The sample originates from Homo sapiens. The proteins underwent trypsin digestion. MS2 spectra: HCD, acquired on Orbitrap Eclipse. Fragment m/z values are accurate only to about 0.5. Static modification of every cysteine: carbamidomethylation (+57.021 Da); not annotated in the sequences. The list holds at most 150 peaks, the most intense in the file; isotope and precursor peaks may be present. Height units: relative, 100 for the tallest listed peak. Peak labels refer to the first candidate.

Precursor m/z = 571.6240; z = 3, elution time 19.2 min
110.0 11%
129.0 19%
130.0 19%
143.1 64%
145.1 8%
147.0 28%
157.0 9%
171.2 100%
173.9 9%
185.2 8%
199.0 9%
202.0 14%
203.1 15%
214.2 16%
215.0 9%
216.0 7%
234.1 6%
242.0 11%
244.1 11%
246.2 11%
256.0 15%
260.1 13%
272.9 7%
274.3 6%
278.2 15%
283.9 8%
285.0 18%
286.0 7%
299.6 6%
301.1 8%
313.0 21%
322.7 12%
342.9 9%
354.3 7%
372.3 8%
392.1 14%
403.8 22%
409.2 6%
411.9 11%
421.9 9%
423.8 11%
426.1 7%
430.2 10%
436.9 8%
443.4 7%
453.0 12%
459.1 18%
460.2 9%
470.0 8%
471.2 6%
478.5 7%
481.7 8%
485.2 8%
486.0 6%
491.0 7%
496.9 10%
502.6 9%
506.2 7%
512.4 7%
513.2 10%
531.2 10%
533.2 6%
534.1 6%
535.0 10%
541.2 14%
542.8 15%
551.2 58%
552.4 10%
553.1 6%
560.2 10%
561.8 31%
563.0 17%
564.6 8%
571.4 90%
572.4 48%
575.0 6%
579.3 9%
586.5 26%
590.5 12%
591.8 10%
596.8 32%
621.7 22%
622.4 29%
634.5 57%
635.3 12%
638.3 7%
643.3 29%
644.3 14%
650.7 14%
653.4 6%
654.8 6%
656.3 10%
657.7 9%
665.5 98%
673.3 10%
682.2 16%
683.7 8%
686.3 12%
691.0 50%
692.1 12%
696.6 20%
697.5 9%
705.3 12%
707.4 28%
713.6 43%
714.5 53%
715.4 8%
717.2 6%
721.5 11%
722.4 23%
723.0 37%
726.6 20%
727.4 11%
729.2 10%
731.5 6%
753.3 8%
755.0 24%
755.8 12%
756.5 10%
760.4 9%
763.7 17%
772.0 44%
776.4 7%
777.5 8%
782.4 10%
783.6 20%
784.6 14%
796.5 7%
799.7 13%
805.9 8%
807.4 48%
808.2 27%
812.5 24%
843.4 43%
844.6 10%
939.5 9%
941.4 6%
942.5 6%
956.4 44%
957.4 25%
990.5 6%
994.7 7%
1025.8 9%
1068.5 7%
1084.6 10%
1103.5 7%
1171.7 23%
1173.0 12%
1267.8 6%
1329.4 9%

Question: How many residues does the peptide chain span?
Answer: Peptide length = 17 residues.

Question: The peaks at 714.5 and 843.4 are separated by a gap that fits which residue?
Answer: That is a gap of 128.9, so it matches glutamate (E) (residue mass 129.0).

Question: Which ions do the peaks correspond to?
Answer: imm. H = 110.0; a2 = 143.1; y1 = 147.0; b2 = 171.2; y5 = 506.2; y10 2+ = 542.8; y11 2+ = 586.5; y6 = 643.3; y6 isotope = 644.3; y13 2+ = 665.5; b14 2+ = 705.3; y7 = 714.5; y7 isotope = 715.4; y14 2+ = 722.4; y15 2+ = 772.0; y16 2+ = 807.4; y8 = 843.4; y8 isotope = 844.6; y9 = 956.4; y9 isotope = 957.4; y10 = 1084.6

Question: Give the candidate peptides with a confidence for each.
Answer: VAVNSASQLEAHNSGTK
Confidence: 99%
Other candidates: -

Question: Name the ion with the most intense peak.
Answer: For m/z 171.2, the assignment is b2: the first 2 residues (VA), charge 1+.

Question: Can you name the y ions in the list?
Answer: y1, y5, y6, y7, y8, y9, y10, y11, y13, y14, y15 and y16.

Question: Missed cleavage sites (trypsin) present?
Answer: It has none.

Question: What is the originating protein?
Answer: Zinc finger protein 385D (ZNF385D, Q9H6B1), residues 211 to 227.